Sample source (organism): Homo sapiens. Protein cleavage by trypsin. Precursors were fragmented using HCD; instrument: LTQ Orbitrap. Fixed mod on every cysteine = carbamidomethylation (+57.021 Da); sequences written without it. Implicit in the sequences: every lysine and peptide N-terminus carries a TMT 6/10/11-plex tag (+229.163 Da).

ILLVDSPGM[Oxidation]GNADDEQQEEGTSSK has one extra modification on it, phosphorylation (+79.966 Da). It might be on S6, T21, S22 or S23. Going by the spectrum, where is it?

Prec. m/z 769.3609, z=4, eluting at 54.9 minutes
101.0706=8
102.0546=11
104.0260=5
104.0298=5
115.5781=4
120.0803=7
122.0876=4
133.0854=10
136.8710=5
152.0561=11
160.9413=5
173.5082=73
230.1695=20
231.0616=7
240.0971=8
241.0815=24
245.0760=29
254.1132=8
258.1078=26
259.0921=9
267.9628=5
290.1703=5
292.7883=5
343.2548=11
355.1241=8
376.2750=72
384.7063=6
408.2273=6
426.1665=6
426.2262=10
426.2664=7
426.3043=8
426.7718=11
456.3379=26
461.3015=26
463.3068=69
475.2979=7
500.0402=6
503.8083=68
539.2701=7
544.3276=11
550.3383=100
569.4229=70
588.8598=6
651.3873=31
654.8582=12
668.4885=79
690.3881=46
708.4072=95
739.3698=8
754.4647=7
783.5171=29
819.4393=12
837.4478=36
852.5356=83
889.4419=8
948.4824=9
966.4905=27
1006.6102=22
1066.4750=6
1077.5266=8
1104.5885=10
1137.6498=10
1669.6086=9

When tested against y(4) at 651.3873, y(5) at 708.4072 and y(6) at 837.4478, the placement at S6 holds and the placement at T21 does not. Agreement with y(3) at 550.3383, y(5) at 708.4072 and y(6) at 837.4478 is found for S6 but not for S22. Compatible with y(2) at 463.3068, y(3) at 550.3383 and y(5) at 708.4072: S6. Not compatible: S23. Modified at S6: ILLVDS[Phospho]PGM[Oxidation]GNADDEQQEEGTSSK.

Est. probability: 99%
Ions assigned: 101.0706 Imm-Q, 102.0546 Imm-E, 230.1695 tag ion, 231.0616 int. DD, 240.0971 int. EQ-H2O, 241.0815 int. EE-H2O, 245.0760 int. DE, 258.1078 int. EQ, 259.0921 int. EE, 343.2548 b(1), 376.2750 y(1), 456.3379 b(2), 463.3068 y(2), 539.2701 y(8)-NH3(2+), 550.3383 y(3), 569.4229 b(3), 651.3873 y(4), 668.4885 b(4), 708.4072 y(5), 783.5171 b(5), 819.4393 y(6)-H2O, 837.4478 y(6), 852.5356 b(6)-H3PO4, 948.4824 y(7)-H2O, 966.4905 y(7), 1006.6102 b(8)-H3PO4, 1077.5266 y(8)-NH3, 1104.5885 b(8)